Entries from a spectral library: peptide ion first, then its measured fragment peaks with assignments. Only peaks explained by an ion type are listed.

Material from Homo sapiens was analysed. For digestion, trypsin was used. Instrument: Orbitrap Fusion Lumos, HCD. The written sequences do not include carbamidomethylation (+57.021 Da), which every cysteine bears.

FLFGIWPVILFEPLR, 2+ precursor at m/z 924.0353
120.081 ... 194 [Imm-F]
159.091 ... 91 [Imm-W]
169.133 ... 40 [internal-PV-CO]
175.119 ... 48 [y1+]
197.128 ... 30 [internal-PV]
199.181 ... 28 [internal-IL-CO]
205.097 ... 35 [internal-FG]
227.174 ... 30 [internal-IL]
233.164 ... 165 [a2+]
261.159 ... 170 [b2+]
310.212 ... 32 [internal-PVI]
318.179 ... 118 [internal-LFG]
385.258 ... 97 [y3+]
431.264 ... 57 [internal-LFGI]
437.254 ... 44 [a4+]
465.248 ... 144 [b4+]
504.262 ... 58 [internal-FGIW]
514.300 ... 41 [y4+]
550.337 ... 127 [a5+]
578.331 ... 57 [b5+]
635.367 ... 55 [y10++]
661.366 ... 62 [y5+]
764.415 ... 49 [b6+]
774.452 ... 111 [y6+]
887.533 ... 75 [y7+]
986.599 ... 51 [y8+]
1083.654 ... 1000 [y9+]
1269.732 ... 631 [y10+]
1382.804 ... 51 [y11+]
1383.815 ... 53 [y11+ isotope]
1439.835 ... 124 [y12+]
1586.890 ... 77 [y13+]
Confidence: 0.99